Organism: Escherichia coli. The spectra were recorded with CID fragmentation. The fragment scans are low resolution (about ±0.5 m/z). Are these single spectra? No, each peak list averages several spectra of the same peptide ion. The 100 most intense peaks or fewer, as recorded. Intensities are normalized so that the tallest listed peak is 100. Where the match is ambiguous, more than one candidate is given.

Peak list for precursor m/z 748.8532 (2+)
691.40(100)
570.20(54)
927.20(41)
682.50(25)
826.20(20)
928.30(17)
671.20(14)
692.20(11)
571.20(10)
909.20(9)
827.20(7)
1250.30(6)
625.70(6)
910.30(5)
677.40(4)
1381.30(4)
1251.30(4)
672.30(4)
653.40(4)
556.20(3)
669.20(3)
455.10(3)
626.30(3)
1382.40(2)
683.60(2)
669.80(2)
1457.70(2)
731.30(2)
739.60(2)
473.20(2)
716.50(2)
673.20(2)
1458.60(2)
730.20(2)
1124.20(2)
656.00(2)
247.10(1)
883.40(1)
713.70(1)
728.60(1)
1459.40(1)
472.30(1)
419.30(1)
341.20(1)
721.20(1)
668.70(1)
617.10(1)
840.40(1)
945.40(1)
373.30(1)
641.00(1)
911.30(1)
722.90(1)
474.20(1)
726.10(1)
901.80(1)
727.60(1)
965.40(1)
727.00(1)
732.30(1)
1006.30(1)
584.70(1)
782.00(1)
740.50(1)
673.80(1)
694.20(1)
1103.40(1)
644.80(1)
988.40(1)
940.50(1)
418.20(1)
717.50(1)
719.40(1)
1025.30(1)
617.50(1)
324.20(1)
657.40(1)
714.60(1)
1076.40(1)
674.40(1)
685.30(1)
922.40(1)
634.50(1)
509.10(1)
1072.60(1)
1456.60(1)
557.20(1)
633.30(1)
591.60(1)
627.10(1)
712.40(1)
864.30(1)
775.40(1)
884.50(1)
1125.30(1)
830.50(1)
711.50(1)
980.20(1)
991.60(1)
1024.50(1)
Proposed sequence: AWNHFGITPPEMP
Estimated probability: 99%
Modified residues: none | Molecular formula: C70H97N17O18S | Monoisotopic mass: 1495.6918 Da | Share of listed intensity explained: 75% | Bond coverage: 4 of 12 | Species: Escherichia coli
Annotated peaks: 455.10: y(4)-H2O+; 570.20: y(5)+; 571.20: y(5)+ M+1; 625.70: b(11)++; 671.20: y(6)+; 672.30: y(6)+ M+1; 682.50: b(12)-H2O++ or b(12)-NH3++; 691.40: b(12)++; 739.60: parent-H2O++; 826.20: b(7)+; 827.20: b(7)+ M+1; 909.20: b(8)-H2O+; 927.20: b(8)+; 928.30: b(8)+ M+1; 1250.30: b(11)+; 1251.30: b(11)+ M+1; 1381.30: b(12)+; 1382.40: b(12)+ M+1